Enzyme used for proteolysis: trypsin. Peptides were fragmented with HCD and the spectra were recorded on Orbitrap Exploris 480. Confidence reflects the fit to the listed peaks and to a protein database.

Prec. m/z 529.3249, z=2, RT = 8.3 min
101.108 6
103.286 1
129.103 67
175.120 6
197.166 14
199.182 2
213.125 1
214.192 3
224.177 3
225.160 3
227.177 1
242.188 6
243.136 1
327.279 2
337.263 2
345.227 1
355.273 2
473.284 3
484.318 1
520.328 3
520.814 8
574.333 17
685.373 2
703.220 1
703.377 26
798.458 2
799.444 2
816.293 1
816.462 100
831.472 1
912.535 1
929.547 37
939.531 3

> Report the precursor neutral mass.
Neutral mass: 1056.635 Da; formula: (m/z − 1.00728) × 2.

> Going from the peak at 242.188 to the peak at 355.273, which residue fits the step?
Gap of 113.085 observed, consistent with residue mass 113.084 for leucine or isoleucine (L/I).

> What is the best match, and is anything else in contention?
KILETQAVR
How sure: firm, 99%
Runners-up: nothing close

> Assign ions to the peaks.
175.120 -> y1; 345.227 -> y3; 473.284 -> y4; 574.333 -> y5; 703.377 -> y6; 816.462 -> y7; 929.547 -> y8; 242.188 -> b2; 355.273 -> b3; 484.318 -> b4; 685.373 -> y6-H2O; 798.458 -> y7-H2O; 224.177 -> b2-H2O; 225.160 -> b2-NH3; 337.263 -> b3-H2O; 101.108 -> a1; 214.192 -> a2; 327.279 -> a3; 520.814 -> p-NH3^2; 199.182 -> int(IL-CO); 227.177 -> int(IL); 243.136 -> int(LE)

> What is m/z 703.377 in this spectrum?
m/z 703.377, ion y6, the last 6 residues (ETQAVR), charge 1+.